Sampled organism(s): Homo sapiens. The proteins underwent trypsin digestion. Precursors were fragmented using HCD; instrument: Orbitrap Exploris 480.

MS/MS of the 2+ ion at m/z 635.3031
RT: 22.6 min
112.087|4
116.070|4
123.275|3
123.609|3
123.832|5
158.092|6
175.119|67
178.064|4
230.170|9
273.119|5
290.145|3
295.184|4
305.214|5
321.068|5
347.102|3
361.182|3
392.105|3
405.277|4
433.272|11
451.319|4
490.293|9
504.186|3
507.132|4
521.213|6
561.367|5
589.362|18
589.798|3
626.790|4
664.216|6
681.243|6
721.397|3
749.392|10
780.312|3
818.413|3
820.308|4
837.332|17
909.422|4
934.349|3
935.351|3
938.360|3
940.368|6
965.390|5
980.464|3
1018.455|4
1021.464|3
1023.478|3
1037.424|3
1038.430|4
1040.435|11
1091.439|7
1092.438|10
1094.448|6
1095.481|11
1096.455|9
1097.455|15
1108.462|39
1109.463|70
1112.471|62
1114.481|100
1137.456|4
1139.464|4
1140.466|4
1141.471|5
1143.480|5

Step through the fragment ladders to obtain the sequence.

Precursor neutral mass is 1268.592 Da (m/z 635.3031, charge state 2+).

For the y series, read from the C-terminus and start from water plus a proton (19.018):
y1 175.119: +156.101 = R
y2 290.145: +115.026 = D
y3 361.182: +71.037 = A
y4 521.213: +160.031 = C(+57.02)
y5 681.243: +160.030 = C(+57.02)
y6 780.312: +99.069 = V
y7 837.332: +57.020 = G
MH+ minus the last y ion: 432.27 = Q with the terminal +304.21

b series read N-terminus first; origin at a proton (1.007):
b1 433.272: +432.265 = Q with the terminal +304.21
b2 490.293: +57.021 = G
b3 589.362: +99.069 = V
b4 749.392: +160.030 = C(+57.02)
b5 909.422: +160.030 = C(+57.02)
b6 980.464: +71.042 = A
b7 1095.481: +115.017 = D
Beyond the last b ion, up to the whole peptide (MH+, less water): 156.11 = R

The matched sequence, [+304.2071]-QGVC[+57.0215]C[+57.0215]ADR, has a theoretical mass of 1268.593 Da.

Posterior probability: 99%
Annotation:
175.119 → y1
290.145 → y2
361.182 → y3
521.213 → y4
681.243 → y5
780.312 → y6
837.332 → y7
433.272 → b1
490.293 → b2
589.362 → b3
749.392 → b4
909.422 → b5
980.464 → b6
1095.481 → b7
158.092 → y1-NH3
273.119 → y2-NH3
504.186 → y4-NH3
664.216 → y5-NH3
820.308 → y7-NH3
405.277 → a1
561.367 → a3
721.397 → a4
626.790 → p-NH3(2+)
347.102 → internal-C[+57.0215]AD
392.105 → internal-C[+57.0215]C[+57.0215]A
507.132 → internal-C[+57.0215]C[+57.0215]AD
112.087 → R-NH3 immonium
305.214 → cleaved tag